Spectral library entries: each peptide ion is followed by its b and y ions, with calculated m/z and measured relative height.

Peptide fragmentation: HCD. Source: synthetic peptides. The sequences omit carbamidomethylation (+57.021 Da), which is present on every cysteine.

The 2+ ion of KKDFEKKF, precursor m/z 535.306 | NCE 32
166.086[222] = y1
257.197[278] = b2
294.181[703] = y2
388.719[296] = b6(2+)
422.276[333] = y3
452.766[815] = b7(2+)
471.258[296] = y7(2+)
648.335[1000] = b5
776.430[1000] = b6
813.414[593] = y6
941.509[648] = y7

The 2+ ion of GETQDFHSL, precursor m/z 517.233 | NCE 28
110.071[70] = H immonium
132.102[40] = y1
187.071[750] = b2
219.134[180] = y2
288.119[150] = b3
356.193[320] = y3
373.677[140] = y6(2+)
424.201[540] = y7(2+)
451.686[60] = b8(2+)
503.261[310] = y4
531.205[20] = b5
618.288[870] = y5
746.347[450] = y6
847.394[1000] = y7
902.364[10] = b8

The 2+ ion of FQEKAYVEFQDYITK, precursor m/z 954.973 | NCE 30
147.113[141] = y1
248.160[641] = y2
276.134[936] = b2
361.245[218] = y3
405.177[500] = b3
498.245[38] = b8(2+)
524.308[461] = y4
533.272[205] = b4
604.309[641] = b5
639.335[218] = y5
693.322[321] = b11(2+)
752.888[346] = y12(2+)
767.372[539] = b6
774.854[77] = b12(2+)
817.409[385] = y13(2+)
831.396[38] = b13(2+)
866.441[410] = b7
881.438[38] = y14(2+)
881.920[51] = b14(2+)
914.462[461] = y7
995.483[231] = b8
1043.504[756] = y8
1142.552[833] = b9
1270.610[90] = b10
1305.636[1000] = y10
1376.673[949] = y11
1385.637[295] = b11
1504.768[231] = y12
1548.701[103] = b12
1633.811[244] = y13
1661.785[77] = b13